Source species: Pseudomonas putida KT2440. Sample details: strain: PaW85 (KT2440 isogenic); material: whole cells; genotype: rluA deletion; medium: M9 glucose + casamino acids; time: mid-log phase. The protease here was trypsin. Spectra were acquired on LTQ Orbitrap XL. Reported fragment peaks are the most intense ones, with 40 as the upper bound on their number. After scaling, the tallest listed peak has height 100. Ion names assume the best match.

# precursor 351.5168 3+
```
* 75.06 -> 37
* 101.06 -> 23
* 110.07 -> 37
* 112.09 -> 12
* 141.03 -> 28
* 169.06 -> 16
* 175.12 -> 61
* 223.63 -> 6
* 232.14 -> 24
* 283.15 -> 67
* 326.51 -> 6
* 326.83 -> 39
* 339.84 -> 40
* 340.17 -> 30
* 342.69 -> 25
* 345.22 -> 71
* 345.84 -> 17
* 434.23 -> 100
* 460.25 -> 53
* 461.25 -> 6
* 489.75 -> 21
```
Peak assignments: 175.12 is y1, 232.14 is y2, 345.22 is y3, 460.25 is y4, 434.23 is y7++, 489.75 is y8-NH3++, 169.06 is b2-NH3, 345.84 is prec-NH3+++, 110.07 is imm. H, 112.09 is imm. R-NH3
Ranking:
1. GQNRHDLGR | 0.99
Explained intensity: 57% | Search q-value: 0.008 | Source protein: Valine--tRNA ligase (valS, Q88P76) | Protein positions: 96-104 | Protein's organism: Pseudomonas putida | Observed mass: 1051.529 Da | Residues the ladder does not order: G1-Q2, N3-H5